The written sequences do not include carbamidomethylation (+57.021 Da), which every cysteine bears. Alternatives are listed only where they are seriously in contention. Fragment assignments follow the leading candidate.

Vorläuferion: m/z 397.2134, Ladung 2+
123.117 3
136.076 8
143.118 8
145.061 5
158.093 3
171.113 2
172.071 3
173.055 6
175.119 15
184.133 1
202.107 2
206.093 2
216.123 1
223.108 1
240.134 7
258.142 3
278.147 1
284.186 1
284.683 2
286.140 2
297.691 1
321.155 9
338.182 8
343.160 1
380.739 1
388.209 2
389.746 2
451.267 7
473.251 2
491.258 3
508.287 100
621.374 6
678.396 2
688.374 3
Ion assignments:
y1 +R	175.12
y2 +Y	338.18
y3 +L	451.27
y4 +G	508.29
y5 +I	621.37
y6 +G	678.40
b2 +DG	173.06
b3 +I	286.14
b4 +G	343.16
y1-NH3	158.09
y2-NH3	321.16
y4-NH3	491.26
a2	145.06
a3	258.14
prec-H2O 2+	388.21
int. GI-CO	143.12
int. GI	171.11
imm(Y)	136.08
Top candidate: DGIGLYR, 99%
Calculated mass: 792.4130 Da
Precursor error: -1.0 ppm
Bond coverage: 6 of 6
Precursor neutral mass: 792.412 Da
Residues whose order the peaks leave open: none

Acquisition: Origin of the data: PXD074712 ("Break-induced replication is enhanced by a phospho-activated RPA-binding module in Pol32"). Species listed for the study: Escherichia coli and Saccharomyces cerevisiae. Sample details: material: recombinant Trx-Pol32 RBM (aa 248-264) fusion protein expressed in E. coli; treatment: in vitro kinase reaction with TAP-tagged Rim11. Protease: trypsin. The fragmentation method was HCD, and the measurements were made on Orbitrap Exploris 480.